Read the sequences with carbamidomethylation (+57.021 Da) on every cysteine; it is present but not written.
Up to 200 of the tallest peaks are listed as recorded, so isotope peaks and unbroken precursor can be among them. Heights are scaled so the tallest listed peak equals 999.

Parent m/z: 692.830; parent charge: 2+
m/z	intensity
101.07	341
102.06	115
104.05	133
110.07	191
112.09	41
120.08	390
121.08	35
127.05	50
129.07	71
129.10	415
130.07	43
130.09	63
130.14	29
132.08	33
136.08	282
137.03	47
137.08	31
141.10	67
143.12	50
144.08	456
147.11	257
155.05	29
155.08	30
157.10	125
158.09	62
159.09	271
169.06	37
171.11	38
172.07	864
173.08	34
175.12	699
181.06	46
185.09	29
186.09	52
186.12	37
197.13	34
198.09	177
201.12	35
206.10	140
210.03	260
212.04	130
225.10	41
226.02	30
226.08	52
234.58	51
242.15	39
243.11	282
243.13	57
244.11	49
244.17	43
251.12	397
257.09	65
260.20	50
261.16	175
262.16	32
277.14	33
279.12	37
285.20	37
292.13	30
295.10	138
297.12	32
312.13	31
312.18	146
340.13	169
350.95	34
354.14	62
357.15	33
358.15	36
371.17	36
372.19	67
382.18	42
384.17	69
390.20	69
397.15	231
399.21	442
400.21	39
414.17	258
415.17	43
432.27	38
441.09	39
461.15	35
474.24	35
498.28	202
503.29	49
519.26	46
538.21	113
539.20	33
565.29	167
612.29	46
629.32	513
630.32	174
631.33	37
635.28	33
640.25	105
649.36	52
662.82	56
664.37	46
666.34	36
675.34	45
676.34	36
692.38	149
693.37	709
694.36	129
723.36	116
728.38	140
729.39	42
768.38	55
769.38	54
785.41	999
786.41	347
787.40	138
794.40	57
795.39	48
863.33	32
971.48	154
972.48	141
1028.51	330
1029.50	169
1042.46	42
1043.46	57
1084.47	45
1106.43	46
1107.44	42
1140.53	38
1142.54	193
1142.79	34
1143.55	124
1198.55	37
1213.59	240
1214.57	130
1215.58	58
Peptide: (+43.01)-QANGWGVMVSHR (prob. 99%)
Share of listed intensity explained: 57% | Backbone bonds with an ion: 11 of 11 | Protein's organism: Homo sapiens
What each peak is: 101.07 imm Q, 104.05 imm M, 110.07 imm H, 112.09 imm R-NH3, 129.10 internal-GV-CO, 144.08 a1, 157.10 internal-GV, 158.09 y1-NH3, 159.09 imm W, 172.07 b1, 173.08 b1 M+1, 175.12 y1, 186.09 internal-AN, 225.10 b2-H2O, 226.08 b2-NH3, 243.11 b2, 244.11 internal-GW, 312.18 y2, 340.13 b3-NH3, 357.15 b3, 382.18 y3-NH3, 397.15 b4-NH3, 399.21 y3, 400.21 y3 M+1, 414.17 b4, 415.17 internal-NGWG, 498.28 y4, 612.29 y5-NH3, 629.32 y5, 630.32 y5 M+1, 631.33 y5 M+2, 640.25 b6-NH3, 728.38 y6, 729.39 y6 M+1, 768.38 y7-NH3, 769.38 y7-NH3 M+1, 785.41 y7, 786.41 y7 M+1, 971.48 y8, 972.48 y8 M+1, 1028.51 y9, 1142.54 y10, 1143.55 y10 M+1, 1213.59 y11

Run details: Sample organism: Homo sapiens. Sample details: material: lung tissue; clinical group: adjacent non-tumor lung; method: label-free LC-MS/MS, Q Exactive, basic reversed-phase fractionation; fraction: bRPLC fraction 09. The technique used to fragment the peptides was HCD.